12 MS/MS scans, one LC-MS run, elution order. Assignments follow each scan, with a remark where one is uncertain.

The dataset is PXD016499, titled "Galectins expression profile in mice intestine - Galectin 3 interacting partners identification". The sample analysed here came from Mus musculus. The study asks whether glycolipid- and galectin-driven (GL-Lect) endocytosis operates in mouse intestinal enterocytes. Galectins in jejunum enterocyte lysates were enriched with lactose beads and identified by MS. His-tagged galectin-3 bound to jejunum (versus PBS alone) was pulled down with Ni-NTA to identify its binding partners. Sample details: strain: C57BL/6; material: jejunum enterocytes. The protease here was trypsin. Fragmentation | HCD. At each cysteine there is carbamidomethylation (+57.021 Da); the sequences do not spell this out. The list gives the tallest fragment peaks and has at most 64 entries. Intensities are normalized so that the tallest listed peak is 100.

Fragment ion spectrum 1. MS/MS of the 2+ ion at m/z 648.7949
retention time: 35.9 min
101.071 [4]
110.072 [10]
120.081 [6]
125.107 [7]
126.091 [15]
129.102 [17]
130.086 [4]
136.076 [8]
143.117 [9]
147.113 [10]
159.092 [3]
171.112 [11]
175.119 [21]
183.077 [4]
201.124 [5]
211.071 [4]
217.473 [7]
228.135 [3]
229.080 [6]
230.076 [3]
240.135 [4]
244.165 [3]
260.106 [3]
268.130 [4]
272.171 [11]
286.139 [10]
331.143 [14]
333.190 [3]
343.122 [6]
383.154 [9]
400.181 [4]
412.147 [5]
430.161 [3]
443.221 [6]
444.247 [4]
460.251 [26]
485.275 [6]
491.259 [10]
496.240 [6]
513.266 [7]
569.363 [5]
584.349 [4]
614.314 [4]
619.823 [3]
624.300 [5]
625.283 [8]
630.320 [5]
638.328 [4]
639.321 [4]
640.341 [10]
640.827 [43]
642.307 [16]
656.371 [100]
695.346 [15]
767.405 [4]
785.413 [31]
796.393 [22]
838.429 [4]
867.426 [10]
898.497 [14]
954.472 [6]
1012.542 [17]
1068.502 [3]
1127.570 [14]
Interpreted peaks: {"y1": 175.119, "y3": 333.190, "y5": 491.259, "y6": 638.328, "y7": 695.346, "y8": 796.393, "y9": 867.426, "y10": 954.472, "y11": 1068.502, "b2": 229.080, "b3": 343.122, "b4": 430.161, "b2-H2O": 211.071, "b4-H2O": 412.147, "imm F": 120.081}
Top candidate: [Acetyl]-ADNSATGFGTGTR
Confidence in the match: likely
Close rivals: none close

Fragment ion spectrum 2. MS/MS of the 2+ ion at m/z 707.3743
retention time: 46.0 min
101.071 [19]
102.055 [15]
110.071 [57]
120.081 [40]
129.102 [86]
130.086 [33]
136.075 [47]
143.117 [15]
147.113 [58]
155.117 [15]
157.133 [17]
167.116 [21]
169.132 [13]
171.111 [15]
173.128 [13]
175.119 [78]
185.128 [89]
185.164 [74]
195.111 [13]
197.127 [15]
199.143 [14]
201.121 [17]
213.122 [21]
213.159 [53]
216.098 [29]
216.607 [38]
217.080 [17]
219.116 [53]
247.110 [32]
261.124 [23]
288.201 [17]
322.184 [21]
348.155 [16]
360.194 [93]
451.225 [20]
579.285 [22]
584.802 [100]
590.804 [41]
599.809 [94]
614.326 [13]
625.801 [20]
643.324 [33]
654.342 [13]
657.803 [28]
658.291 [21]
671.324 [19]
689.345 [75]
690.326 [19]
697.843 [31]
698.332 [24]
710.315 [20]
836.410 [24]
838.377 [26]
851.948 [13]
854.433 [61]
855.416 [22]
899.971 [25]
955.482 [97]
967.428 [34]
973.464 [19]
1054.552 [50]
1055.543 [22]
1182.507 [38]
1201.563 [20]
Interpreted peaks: {"y1": 147.113, "y8": 854.433, "y9": 955.482, "y10": 1054.552, "b2": 213.159, "b3": 360.194, "y1-H2O": 129.102, "y1-NH3": 130.086, "y2-NH3": 201.121, "a2": 185.164, "imm H": 110.071}
Top candidate: VIM[Oxidation]VTGDH[Oxidation]PITAK
Confidence in the match: long shot
Close rivals: VIM[Oxidation]VTGDHP[Oxidation]ITAK (long shot)

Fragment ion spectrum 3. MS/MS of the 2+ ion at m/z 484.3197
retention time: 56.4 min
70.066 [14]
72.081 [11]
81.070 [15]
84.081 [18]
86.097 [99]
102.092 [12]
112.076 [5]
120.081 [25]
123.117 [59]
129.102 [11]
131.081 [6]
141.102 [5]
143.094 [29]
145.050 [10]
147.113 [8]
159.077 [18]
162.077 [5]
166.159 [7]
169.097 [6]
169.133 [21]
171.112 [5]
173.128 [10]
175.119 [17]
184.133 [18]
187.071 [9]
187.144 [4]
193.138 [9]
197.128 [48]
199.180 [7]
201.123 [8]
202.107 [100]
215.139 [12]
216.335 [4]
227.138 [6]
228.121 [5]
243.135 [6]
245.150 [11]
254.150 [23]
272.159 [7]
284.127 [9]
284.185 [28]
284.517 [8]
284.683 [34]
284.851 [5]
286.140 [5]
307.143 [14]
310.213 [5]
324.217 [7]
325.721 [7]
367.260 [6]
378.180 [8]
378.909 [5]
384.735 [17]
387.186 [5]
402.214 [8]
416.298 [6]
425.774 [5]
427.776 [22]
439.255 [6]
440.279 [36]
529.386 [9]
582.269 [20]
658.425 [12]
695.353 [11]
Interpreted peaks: {"y1": 175.119, "y3": 416.298, "y4": 529.386, "y5": 658.425, "b2": 197.128, "b3": 310.213, "b4": 439.255, "a2": 169.133, "imm K-NH3": 84.081, "imm L/I": 86.097}
Top candidate: [Delta:H(2)C(2)]-IGIEIIKR
Confidence in the match: long shot
Close rivals: none close

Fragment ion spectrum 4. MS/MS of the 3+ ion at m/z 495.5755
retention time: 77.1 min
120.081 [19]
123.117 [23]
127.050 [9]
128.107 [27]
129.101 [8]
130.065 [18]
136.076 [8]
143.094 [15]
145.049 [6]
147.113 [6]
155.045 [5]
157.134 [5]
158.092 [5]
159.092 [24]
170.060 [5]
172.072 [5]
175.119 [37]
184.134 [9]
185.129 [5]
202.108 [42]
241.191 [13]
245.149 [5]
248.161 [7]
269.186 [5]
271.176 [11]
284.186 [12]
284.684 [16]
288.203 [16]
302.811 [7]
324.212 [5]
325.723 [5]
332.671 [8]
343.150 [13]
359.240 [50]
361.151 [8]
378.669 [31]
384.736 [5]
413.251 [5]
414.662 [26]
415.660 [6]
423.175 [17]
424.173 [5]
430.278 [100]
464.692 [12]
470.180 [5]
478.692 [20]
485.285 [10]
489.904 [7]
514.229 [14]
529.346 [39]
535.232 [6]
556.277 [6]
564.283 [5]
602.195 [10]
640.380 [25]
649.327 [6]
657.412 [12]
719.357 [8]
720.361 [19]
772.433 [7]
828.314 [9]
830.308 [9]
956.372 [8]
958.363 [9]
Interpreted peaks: {"y1": 175.119, "y2": 288.203, "y3": 359.240, "y4": 430.278, "y5": 529.346, "y10^2+": 564.283, "b2": 172.072, "b7": 828.314, "b8": 956.372, "y1-NH3": 158.092, "y2-NH3": 271.176, "y4-NH3": 413.251, "y6-NH3": 640.380, "b2-NH3": 155.045, "int(AL-CO)": 157.134, "int(AL)": 185.129, "imm F": 120.081, "imm W": 159.092}
Top candidate: GNWGFLDQVAALR, carrying a potassium ion in place of a proton (+37.956 Da) at an undetermined site
Confidence in the match: very likely
Close rivals: none close

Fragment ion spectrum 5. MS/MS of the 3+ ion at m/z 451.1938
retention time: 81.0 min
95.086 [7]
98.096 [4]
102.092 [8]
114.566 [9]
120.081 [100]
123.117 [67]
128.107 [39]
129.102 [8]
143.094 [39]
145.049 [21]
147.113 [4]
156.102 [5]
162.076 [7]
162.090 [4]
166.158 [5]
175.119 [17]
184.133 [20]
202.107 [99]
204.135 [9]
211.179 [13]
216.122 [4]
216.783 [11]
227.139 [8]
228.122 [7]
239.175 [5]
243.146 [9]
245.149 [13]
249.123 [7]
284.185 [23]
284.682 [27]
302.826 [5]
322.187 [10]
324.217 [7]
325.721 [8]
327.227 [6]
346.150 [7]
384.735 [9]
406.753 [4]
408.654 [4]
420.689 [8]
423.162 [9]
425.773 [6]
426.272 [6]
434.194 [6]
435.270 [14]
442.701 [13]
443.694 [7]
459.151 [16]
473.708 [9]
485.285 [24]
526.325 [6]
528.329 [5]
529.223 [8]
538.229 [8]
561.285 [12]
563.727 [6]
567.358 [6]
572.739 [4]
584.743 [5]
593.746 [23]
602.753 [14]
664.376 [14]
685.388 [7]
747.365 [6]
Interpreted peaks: {"y1": 175.119, "y2": 322.187, "y3": 435.270, "y7^2+": 473.708, "y8^2+": 538.229, "y9^2+": 602.753, "y6-NH3^2+": 408.654, "y8-H2O^2+": 529.223, "y9-H2O^2+": 593.746, "a2": 249.123, "imm F": 120.081}
Top candidate: FEELNMDLFR plus a calcium ion in place of two protons (+37.947 Da), site not determined
Confidence in the match: likely
Close rivals: none close

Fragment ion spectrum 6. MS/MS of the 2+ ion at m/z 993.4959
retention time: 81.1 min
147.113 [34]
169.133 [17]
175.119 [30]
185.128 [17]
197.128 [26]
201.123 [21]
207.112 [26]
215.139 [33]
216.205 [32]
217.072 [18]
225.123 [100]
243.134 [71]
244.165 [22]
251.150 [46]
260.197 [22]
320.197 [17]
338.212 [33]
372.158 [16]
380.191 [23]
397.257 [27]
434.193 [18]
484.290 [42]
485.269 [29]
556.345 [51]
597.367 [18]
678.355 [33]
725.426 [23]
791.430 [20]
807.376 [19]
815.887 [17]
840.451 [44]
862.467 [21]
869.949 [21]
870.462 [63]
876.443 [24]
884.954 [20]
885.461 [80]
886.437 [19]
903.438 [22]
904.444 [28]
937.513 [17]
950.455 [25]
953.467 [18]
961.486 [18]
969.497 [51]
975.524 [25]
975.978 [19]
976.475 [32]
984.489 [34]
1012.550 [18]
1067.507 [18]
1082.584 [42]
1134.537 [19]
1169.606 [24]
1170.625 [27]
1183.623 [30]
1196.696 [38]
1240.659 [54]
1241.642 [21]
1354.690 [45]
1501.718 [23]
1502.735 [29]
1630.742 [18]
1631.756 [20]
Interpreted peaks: {"y1": 147.113, "y2": 260.197, "y3": 397.257, "y4": 484.290, "y5": 597.367, "y6": 725.426, "y7": 840.451, "y8": 969.497, "y9": 1082.584, "y10": 1183.623, "y11": 1240.659, "y12": 1354.690, "y13": 1501.718, "y14": 1630.742, "y14^2+": 815.887, "b2": 243.134, "b4": 485.269, "y14-NH3^2+": 807.376, "b2-H2O": 225.123, "b3-H2O": 338.212, "a2": 215.139, "precursor-H2O^2+": 984.489, "int(SI)": 201.123, "int(HL)": 251.150, "y14 isotope": 1631.756}
Top candidate: [Acetyl]-ISIEM[Oxidation]NGTLEDQLSHLK
Confidence in the match: likely
Close rivals: none close

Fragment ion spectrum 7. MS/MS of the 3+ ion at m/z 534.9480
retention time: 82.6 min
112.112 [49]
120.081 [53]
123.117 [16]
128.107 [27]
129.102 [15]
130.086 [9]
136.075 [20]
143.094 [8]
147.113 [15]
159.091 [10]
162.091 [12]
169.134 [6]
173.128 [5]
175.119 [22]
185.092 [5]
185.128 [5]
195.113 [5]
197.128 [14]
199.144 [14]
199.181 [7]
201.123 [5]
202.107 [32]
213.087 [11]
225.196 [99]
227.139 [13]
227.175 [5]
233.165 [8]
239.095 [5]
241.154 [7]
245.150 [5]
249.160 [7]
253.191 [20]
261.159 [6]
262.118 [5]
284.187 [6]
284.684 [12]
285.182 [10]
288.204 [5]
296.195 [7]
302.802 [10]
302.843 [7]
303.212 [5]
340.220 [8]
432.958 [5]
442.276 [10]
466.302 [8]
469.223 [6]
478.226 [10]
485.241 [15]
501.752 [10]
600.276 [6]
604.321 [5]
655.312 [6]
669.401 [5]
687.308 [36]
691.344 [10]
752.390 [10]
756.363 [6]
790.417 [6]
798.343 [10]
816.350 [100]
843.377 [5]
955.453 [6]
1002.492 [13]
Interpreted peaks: {"y1": 147.113, "y2": 303.212, "y4": 604.321, "y5": 691.344, "y6": 790.417, "y8": 1002.492, "y8^2+": 501.752, "b2": 227.139, "b3": 340.220, "y1-H2O": 129.102, "y1-NH3": 130.086, "a1": 128.107, "a2": 199.144, "imm F": 120.081, "imm W": 159.091}
Top candidate: [Acetyl]-LALFNPDVSWDRK
Confidence in the match: likely
Close rivals: none close

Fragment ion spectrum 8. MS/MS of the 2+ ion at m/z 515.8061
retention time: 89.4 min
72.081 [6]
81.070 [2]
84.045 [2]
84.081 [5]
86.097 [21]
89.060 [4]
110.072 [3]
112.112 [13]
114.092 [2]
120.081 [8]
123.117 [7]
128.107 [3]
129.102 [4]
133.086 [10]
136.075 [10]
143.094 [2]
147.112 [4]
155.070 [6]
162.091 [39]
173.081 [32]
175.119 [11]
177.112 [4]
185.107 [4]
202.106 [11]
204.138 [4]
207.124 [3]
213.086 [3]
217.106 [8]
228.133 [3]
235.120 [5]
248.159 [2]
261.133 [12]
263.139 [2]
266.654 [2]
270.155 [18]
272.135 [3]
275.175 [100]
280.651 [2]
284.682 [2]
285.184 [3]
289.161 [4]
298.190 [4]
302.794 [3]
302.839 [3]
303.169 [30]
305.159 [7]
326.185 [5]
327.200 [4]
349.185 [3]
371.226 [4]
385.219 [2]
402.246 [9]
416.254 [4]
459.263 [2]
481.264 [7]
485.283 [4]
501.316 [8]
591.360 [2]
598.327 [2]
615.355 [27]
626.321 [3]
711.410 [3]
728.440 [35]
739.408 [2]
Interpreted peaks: {"y1": 175.119, "y2": 289.161, "y3": 402.246, "y4": 501.316, "y5": 615.355, "y6": 728.440, "b2": 303.169, "b3": 416.254, "y2-NH3": 272.135, "y3-NH3": 385.219, "y5-NH3": 598.327, "y6-NH3": 711.410, "a1": 112.112, "a2": 275.175, "int(LN)": 228.133, "int(LNV)": 327.200, "imm V": 72.081, "imm L/I": 86.097, "imm Y": 136.075}
Top candidate: [Delta:H(2)C(2)]-LYLNVLNR
Confidence in the match: likely
Close rivals: none close

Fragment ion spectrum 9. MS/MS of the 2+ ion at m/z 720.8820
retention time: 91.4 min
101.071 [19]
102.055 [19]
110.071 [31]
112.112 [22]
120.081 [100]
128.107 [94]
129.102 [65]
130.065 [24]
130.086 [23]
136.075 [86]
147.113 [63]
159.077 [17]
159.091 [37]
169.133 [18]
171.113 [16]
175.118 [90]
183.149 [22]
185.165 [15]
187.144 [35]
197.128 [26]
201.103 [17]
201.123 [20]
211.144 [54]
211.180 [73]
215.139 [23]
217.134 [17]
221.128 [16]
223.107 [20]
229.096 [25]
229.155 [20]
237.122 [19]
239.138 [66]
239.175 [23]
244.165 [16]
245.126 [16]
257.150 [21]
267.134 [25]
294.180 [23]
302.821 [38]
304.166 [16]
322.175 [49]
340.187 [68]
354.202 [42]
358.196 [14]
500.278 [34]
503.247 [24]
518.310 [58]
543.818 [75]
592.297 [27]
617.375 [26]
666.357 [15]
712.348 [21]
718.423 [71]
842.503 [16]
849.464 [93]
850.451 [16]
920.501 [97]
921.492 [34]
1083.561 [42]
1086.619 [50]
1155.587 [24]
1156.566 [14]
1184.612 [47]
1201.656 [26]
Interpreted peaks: {"y1": 175.118, "y4": 518.310, "y5": 617.375, "y6": 718.423, "y7": 849.464, "y8": 920.501, "y9": 1083.561, "y10": 1184.612, "b2": 257.150, "b3": 358.196, "b5": 592.297, "b2-H2O": 239.138, "b3-H2O": 340.187, "b4-H2O": 503.247, "a1": 128.107, "a2": 229.155, "int(VP-CO)": 169.133, "int(VP)": 197.128, "int(TV)": 201.123, "int(PF-CO)": 217.134, "int(PF)": 245.126, "imm F": 120.081, "imm Y": 136.075}
Top candidate: [Acetyl]-LTTYAMTVPFVR
Confidence in the match: very likely
Close rivals: none close

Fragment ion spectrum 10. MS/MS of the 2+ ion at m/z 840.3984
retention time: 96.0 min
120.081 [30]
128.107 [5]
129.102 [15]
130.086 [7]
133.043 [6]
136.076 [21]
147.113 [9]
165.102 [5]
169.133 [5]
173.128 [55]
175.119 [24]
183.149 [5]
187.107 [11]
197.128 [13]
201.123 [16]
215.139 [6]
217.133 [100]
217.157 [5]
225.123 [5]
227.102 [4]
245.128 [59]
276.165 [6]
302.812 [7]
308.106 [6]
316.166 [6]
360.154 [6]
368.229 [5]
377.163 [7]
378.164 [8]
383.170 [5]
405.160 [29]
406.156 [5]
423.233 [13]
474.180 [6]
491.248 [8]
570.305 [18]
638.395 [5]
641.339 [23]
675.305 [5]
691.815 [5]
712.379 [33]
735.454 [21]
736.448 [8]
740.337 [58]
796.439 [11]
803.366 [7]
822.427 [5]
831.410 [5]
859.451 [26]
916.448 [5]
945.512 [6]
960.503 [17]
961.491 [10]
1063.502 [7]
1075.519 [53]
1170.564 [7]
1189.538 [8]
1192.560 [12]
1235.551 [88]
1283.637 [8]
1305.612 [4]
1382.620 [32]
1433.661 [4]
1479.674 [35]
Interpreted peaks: {"y1": 175.119, "y2": 276.165, "y3": 423.233, "y4": 570.305, "y5": 641.339, "y6": 712.379, "y7": 859.451, "y8": 960.503, "y9": 1075.519, "y10": 1235.551, "y11": 1382.620, "y11^2+": 691.815, "y12": 1479.674, "y12^2+": 740.337, "b2": 201.123, "a2": 173.128, "int(VP-CO)": 169.133, "int(VP)": 197.128, "int(PF-CO)": 217.133, "int(PF)": 245.128, "int(FC)": 308.106, "int(PFC)": 405.160, "imm F": 120.081, "imm C(cam)": 133.043}
Top candidate: TVPFCS[Formyl]TFAAFFTR
Confidence in the match: very likely
Close rivals: none close

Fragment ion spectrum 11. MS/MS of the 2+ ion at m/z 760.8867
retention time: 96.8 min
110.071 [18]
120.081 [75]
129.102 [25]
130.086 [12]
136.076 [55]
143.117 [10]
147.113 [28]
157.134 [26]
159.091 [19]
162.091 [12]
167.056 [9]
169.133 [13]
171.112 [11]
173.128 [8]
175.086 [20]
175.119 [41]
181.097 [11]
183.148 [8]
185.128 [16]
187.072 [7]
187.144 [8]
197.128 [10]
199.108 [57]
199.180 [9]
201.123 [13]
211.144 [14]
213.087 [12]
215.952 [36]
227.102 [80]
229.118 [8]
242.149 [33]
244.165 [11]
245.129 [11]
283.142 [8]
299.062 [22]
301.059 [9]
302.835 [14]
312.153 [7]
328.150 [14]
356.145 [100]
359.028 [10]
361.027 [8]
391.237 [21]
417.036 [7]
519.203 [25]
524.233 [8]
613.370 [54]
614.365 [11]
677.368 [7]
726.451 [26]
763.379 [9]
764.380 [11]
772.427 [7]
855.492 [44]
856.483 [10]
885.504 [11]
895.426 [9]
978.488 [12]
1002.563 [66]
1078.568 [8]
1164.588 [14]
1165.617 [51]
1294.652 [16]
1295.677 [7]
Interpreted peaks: {"y1": 175.119, "y5": 613.370, "y6": 726.451, "y7": 855.492, "y8": 1002.563, "y9": 1165.617, "b2": 227.102, "b3": 356.145, "b4": 519.203, "a2": 199.108, "a3": 328.150, "int(LP-CO)": 183.148, "int(LP)": 211.144, "imm F": 120.081, "imm Y": 136.076}
Top candidate: [Delta:H(2)C(2)]-EAEYFELPELVR
Confidence in the match: very likely
Close rivals: none close

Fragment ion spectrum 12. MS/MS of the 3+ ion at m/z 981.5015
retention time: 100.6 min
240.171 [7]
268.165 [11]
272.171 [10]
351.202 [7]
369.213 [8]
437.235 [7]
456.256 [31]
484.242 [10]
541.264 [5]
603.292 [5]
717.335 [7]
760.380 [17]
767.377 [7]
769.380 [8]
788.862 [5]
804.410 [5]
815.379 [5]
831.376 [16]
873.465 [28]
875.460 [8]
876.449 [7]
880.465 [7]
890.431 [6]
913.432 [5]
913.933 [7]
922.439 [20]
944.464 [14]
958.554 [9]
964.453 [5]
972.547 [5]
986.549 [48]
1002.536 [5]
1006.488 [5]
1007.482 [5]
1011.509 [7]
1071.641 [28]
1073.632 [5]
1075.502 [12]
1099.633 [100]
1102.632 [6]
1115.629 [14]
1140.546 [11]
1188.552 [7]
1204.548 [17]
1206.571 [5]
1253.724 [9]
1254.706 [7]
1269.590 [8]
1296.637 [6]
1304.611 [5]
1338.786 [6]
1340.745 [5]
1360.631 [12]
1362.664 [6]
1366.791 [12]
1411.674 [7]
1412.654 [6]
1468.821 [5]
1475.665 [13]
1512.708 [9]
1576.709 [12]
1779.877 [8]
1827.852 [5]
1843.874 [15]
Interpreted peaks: {"y2": 272.171, "y4": 456.256, "y5": 603.292, "y6": 717.335, "y7": 831.376, "y8": 944.464, "y9": 1075.502, "y10": 1204.548, "y12": 1360.631, "y13": 1475.665, "y14": 1576.709, "y14^2+": 788.862, "y17": 1843.874, "y17^2+": 922.439, "b6": 760.380, "b7": 873.465, "b7^2+": 437.235, "b8": 986.549, "b9": 1099.633, "b12": 1366.791, "y7-CH4SO": 767.377, "y8-CH4SO": 880.465, "y9-CH4SO": 1011.509, "y10-CH4SO": 1140.546, "y12-CH4SO": 1296.637, "y14-CH4SO": 1512.708, "y17-CH4SO": 1779.877, "y17-H2O^2+": 913.432, "y17-NH3^2+": 913.933, "a8": 958.554, "a9": 1071.641, "int(IPG)": 268.165, "int(PGIT)": 369.213, "int(PGITN[Deamidated])": 484.242, "int(PGITN[Deamidated]G)": 541.264}
Top candidate: RVPFMELIIPGITN[Deamidated]GVEMLNNM[Oxidation]PSPR
Confidence in the match: near certain
Close rivals: none close